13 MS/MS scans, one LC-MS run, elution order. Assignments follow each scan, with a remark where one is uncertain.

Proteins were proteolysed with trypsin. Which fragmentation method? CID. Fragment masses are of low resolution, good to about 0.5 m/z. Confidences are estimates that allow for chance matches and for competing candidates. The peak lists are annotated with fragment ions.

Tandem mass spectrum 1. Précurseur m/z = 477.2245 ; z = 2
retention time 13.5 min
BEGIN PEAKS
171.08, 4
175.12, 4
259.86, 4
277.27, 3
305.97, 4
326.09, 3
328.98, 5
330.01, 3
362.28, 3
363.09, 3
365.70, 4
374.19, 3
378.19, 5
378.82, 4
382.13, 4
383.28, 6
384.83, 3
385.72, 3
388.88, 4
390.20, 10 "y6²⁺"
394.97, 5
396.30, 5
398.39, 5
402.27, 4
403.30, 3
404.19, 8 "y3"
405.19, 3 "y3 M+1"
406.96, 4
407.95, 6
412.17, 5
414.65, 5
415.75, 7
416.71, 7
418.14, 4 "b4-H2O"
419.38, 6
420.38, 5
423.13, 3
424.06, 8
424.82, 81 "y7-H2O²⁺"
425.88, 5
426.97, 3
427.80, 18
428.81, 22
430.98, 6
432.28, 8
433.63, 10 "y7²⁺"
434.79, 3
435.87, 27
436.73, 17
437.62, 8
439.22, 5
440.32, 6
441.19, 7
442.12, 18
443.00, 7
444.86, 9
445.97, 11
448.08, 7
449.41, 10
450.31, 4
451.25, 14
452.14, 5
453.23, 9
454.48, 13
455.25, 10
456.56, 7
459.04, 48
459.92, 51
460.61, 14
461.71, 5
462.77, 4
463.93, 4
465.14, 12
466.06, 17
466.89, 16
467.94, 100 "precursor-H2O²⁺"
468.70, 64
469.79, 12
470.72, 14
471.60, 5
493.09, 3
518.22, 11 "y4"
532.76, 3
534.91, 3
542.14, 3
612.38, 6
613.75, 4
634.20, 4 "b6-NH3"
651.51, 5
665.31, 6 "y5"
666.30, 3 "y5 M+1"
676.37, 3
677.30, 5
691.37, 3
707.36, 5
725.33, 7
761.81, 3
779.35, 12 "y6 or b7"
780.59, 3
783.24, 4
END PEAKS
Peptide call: SSNFNTQR 80%; another sequence or form 20%

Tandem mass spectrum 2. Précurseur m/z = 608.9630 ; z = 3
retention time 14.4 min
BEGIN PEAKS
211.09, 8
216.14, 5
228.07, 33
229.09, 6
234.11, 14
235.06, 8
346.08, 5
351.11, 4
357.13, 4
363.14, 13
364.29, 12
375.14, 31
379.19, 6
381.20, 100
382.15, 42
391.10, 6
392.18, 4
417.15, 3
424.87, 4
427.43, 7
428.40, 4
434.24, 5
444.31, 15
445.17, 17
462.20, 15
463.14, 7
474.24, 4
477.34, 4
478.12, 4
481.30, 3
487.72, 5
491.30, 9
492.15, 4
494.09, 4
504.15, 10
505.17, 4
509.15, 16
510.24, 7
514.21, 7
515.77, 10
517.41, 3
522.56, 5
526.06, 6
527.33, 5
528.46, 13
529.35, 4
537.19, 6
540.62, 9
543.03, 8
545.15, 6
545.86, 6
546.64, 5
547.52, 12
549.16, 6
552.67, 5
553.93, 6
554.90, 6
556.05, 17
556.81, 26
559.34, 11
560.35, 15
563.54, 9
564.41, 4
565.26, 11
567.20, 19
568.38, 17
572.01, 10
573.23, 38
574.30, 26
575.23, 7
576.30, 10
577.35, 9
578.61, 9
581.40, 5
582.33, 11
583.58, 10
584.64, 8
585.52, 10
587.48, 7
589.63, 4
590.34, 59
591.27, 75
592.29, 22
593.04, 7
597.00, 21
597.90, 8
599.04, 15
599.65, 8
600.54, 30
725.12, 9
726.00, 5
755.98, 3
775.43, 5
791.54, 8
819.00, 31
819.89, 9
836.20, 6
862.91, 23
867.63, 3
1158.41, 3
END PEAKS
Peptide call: unknown

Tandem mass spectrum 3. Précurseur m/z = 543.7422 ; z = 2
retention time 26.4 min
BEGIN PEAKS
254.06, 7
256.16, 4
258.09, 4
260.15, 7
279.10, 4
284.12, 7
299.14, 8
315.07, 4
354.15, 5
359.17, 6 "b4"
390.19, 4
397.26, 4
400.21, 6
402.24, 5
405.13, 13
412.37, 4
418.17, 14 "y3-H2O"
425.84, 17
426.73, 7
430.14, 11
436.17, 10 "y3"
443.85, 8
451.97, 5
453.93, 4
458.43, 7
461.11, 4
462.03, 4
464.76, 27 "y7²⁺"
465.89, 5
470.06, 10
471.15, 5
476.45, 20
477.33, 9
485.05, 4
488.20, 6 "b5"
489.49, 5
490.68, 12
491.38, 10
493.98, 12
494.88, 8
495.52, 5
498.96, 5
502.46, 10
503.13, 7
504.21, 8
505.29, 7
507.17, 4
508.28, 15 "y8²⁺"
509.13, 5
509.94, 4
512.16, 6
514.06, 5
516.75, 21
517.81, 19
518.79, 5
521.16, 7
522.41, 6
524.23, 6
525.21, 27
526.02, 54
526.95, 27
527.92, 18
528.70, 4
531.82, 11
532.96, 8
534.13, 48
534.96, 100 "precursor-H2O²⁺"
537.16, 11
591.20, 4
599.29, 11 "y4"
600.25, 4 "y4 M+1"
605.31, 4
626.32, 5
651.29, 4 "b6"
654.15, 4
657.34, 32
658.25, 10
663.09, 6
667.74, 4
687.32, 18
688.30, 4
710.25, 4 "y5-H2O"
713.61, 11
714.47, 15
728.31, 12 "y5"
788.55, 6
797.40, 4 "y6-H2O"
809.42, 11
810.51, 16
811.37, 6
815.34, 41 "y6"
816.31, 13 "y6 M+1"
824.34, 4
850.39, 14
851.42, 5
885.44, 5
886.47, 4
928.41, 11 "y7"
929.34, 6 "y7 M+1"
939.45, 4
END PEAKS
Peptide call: ASLSEYC(cam)EK 98%

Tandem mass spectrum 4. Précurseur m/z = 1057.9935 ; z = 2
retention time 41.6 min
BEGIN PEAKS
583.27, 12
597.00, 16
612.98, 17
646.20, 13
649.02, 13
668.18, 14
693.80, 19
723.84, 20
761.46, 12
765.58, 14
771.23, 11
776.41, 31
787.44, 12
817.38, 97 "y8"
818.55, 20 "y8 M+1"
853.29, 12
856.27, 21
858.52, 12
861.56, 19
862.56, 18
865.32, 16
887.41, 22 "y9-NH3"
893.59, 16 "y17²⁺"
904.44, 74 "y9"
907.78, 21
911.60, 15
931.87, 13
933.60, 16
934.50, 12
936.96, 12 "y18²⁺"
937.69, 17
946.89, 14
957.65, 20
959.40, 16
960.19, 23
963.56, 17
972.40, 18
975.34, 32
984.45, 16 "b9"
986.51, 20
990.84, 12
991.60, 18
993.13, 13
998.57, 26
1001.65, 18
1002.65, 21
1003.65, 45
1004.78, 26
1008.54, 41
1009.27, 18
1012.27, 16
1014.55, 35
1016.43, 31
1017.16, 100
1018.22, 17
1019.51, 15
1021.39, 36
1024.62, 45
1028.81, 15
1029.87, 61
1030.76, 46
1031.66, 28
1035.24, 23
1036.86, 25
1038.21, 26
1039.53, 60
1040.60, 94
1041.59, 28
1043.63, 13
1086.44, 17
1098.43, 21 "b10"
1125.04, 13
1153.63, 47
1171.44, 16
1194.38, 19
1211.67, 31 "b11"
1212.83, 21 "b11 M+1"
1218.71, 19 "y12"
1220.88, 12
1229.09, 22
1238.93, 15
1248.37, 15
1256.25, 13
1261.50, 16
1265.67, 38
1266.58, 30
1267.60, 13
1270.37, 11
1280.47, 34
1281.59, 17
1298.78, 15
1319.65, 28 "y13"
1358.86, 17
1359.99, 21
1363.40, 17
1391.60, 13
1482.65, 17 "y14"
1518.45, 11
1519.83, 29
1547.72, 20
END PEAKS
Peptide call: IESSSEYTSNLSPTSANATR 95%

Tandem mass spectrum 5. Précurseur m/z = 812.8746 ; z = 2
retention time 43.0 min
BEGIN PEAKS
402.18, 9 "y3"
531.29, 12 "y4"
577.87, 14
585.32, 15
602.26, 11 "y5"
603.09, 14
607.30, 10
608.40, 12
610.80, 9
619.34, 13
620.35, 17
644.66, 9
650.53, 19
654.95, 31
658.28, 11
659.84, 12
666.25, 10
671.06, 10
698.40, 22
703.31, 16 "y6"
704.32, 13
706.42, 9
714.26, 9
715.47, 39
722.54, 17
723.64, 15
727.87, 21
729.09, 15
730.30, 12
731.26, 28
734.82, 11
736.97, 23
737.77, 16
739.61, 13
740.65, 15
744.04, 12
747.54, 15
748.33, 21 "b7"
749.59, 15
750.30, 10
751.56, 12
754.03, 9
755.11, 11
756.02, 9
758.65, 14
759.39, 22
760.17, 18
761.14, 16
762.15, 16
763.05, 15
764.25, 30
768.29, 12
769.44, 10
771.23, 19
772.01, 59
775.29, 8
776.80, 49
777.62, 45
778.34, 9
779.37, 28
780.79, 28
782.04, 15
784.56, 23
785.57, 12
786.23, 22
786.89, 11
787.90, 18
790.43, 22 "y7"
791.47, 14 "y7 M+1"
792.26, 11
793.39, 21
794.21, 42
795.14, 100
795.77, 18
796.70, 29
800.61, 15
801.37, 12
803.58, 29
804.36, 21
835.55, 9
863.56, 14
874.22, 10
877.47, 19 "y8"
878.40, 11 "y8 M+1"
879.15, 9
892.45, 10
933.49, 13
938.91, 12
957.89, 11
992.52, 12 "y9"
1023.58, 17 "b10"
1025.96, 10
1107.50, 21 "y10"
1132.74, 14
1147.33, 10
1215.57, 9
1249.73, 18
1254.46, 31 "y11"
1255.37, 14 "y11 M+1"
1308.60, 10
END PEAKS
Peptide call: VAAEFDDSSTAENLR 99%

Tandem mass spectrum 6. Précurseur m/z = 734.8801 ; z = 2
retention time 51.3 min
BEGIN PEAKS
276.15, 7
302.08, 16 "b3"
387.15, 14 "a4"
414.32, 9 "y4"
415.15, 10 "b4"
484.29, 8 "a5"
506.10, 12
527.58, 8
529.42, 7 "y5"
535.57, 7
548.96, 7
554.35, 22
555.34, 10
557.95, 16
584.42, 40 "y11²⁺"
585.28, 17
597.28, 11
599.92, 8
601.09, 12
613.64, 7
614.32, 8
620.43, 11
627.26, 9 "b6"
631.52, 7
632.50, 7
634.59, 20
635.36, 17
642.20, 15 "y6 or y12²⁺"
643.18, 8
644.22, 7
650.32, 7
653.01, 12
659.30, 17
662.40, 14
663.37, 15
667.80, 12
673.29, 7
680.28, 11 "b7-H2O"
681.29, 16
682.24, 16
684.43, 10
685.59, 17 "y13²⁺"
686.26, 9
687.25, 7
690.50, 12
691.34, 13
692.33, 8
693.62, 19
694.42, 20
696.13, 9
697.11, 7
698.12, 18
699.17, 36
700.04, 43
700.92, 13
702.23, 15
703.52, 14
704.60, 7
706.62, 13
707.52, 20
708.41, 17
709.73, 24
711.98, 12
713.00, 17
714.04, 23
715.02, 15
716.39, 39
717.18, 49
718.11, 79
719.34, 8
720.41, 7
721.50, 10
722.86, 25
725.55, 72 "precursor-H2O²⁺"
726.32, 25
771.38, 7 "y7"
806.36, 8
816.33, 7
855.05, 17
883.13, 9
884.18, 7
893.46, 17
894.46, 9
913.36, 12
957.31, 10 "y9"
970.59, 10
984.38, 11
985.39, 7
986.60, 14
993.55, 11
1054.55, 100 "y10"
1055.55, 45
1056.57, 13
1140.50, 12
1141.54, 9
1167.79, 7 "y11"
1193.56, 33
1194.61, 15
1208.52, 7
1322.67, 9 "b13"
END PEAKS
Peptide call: VSDLPDAELDPAVK 95%

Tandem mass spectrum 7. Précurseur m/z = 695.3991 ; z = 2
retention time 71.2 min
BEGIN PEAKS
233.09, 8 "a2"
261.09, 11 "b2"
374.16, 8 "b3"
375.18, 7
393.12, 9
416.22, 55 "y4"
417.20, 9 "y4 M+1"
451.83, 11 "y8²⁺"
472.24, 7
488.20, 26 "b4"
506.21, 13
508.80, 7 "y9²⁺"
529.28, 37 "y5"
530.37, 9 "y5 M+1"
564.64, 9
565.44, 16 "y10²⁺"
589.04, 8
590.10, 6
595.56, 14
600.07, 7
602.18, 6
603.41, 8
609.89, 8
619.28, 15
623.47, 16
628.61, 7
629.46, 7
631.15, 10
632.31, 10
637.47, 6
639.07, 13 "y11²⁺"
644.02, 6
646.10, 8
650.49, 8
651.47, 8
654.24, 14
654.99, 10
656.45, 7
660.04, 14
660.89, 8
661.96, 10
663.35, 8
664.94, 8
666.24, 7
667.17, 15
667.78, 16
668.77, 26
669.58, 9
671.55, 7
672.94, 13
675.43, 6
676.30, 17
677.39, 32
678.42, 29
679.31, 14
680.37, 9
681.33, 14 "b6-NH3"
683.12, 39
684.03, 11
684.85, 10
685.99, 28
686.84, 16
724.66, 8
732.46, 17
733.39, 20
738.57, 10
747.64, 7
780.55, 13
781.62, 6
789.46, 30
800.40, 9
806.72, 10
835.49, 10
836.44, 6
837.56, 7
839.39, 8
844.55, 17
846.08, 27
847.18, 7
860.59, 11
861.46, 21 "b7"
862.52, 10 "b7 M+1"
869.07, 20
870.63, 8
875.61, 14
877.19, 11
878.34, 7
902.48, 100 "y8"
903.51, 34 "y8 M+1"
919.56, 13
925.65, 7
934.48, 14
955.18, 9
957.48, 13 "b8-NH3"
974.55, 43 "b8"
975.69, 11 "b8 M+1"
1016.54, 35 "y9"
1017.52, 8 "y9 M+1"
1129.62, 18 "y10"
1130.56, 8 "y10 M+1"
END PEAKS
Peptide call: IFLNPLYLPGSR 80%; another sequence or form 20%

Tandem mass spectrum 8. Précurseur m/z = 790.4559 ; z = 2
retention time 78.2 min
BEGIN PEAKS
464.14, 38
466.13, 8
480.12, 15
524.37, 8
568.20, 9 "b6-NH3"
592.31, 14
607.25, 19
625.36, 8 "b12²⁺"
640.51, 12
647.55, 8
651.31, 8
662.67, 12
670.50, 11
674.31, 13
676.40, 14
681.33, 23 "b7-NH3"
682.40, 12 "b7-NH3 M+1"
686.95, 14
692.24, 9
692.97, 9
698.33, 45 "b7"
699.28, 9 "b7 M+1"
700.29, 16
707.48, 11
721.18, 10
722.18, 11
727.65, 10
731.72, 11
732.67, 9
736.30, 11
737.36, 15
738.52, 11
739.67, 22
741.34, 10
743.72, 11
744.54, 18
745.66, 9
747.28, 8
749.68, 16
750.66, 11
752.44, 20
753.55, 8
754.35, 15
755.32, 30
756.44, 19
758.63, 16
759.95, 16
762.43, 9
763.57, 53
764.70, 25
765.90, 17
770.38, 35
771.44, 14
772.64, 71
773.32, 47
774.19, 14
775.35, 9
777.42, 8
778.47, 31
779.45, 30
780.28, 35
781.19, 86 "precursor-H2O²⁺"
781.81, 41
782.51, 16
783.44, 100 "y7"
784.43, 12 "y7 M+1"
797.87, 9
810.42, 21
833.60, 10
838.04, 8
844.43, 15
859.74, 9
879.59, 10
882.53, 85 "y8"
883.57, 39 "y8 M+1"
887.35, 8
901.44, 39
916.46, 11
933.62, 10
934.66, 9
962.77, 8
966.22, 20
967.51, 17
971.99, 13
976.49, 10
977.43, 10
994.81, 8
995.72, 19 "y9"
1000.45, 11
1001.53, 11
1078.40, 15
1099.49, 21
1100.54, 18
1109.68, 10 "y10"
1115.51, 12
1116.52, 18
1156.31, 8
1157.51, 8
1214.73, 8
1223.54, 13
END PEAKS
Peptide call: DIGANNLVPIEIALK 98%

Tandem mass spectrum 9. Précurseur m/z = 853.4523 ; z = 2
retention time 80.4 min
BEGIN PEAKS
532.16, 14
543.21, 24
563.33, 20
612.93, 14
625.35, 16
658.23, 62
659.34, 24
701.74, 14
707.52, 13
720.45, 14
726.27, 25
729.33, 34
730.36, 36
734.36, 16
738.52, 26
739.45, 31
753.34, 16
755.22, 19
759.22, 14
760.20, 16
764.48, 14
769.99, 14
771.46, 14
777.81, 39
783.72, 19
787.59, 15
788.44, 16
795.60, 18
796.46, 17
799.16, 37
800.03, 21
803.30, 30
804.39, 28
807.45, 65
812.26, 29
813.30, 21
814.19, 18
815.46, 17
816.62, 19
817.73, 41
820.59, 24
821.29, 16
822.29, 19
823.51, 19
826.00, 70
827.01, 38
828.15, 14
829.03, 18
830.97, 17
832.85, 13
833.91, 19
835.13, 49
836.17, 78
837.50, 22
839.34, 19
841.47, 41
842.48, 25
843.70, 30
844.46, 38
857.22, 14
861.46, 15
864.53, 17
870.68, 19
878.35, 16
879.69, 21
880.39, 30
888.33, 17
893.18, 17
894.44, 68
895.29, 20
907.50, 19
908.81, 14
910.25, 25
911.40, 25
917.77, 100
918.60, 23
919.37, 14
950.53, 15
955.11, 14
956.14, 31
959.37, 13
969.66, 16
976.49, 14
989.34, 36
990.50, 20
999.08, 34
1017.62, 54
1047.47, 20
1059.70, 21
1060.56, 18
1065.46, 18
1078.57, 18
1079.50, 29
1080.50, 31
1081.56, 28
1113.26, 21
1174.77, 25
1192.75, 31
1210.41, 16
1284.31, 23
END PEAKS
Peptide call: no peptide assigned

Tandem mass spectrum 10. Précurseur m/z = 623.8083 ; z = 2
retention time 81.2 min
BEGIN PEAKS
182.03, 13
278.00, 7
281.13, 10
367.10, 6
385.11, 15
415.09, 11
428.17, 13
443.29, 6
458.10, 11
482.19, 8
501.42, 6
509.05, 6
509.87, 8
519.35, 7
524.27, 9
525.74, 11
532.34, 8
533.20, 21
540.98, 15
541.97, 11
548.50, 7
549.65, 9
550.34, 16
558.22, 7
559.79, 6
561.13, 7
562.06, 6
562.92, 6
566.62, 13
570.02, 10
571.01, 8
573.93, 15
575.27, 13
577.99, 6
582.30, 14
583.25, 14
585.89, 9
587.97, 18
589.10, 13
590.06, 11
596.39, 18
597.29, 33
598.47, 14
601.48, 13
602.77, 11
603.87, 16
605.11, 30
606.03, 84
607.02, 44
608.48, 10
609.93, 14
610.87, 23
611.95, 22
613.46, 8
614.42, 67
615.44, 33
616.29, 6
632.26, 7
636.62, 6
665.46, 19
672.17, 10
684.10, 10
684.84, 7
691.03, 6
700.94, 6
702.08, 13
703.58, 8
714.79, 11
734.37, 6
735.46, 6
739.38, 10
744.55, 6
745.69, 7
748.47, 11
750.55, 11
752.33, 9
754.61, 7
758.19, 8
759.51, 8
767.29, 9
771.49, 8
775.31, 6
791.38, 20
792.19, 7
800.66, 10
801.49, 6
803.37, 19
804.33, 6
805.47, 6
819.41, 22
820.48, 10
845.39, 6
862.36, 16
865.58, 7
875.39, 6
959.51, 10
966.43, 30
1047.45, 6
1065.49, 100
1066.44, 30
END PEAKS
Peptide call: unassigned

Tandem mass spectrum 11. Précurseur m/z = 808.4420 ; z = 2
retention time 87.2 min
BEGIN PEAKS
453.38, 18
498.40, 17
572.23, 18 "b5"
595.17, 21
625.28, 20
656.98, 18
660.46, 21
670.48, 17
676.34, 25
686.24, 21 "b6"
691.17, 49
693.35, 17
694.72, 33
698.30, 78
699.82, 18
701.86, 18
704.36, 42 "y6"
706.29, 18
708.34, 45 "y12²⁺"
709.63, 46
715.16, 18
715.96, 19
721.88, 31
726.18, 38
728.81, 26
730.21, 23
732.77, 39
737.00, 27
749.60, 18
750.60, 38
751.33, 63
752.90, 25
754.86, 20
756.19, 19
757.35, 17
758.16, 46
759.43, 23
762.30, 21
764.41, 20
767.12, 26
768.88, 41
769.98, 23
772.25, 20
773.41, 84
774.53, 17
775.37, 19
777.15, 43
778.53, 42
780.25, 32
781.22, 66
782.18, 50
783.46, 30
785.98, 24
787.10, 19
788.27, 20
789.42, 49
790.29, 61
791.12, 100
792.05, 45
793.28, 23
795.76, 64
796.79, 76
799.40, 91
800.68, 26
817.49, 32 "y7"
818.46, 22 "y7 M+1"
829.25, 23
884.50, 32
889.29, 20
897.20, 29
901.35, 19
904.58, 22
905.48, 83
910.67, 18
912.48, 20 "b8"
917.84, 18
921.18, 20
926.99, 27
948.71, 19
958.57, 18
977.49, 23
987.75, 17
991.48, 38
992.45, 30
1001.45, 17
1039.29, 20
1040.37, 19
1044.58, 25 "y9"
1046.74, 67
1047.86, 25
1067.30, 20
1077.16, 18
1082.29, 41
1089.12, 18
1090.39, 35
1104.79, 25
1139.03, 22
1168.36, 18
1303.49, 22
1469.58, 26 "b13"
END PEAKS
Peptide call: SLLEENIISDLLEK 40%; another sequence or form 60%

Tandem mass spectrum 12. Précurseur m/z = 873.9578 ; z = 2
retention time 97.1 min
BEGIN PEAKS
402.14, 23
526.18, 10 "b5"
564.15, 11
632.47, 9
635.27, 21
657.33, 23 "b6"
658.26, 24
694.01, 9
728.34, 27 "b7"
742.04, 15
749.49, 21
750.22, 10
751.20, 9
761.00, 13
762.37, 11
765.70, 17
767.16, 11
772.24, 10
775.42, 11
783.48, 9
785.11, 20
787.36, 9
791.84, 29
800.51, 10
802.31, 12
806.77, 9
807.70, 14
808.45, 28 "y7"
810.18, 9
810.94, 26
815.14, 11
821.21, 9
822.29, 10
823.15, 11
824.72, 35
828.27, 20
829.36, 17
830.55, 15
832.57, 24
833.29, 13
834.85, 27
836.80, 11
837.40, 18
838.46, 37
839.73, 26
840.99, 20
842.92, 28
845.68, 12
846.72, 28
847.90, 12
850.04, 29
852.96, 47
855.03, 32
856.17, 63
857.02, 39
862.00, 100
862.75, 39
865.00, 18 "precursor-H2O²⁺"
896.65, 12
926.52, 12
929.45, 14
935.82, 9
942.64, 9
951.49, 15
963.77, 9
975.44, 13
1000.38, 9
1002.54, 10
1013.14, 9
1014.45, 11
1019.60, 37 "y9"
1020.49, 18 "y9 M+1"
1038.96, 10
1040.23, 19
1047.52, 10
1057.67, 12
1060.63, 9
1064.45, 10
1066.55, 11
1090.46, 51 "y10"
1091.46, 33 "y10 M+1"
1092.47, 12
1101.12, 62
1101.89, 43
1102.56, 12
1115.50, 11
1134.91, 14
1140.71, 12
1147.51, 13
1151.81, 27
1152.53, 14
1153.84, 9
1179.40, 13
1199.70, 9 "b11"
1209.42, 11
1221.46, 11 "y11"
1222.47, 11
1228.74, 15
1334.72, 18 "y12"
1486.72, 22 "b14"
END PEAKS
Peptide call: GLLEIMAPNFLSTVQN 50%; another sequence or form 50%

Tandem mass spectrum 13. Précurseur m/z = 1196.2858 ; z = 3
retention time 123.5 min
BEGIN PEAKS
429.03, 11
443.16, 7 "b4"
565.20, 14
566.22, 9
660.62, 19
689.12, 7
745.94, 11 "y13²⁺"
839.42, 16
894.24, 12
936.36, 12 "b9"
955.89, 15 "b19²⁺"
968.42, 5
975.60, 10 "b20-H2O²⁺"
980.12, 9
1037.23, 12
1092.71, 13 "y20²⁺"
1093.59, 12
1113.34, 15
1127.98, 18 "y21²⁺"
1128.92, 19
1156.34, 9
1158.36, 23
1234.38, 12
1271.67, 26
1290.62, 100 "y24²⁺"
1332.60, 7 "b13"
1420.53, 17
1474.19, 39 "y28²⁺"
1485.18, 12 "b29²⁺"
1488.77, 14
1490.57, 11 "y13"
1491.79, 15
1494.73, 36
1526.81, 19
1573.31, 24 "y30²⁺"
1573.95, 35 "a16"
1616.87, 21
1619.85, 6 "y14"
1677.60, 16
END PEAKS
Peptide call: (ac)-AEEAPTPVVAPVEAPTPVLGEPMDLMTALQLVMK 90%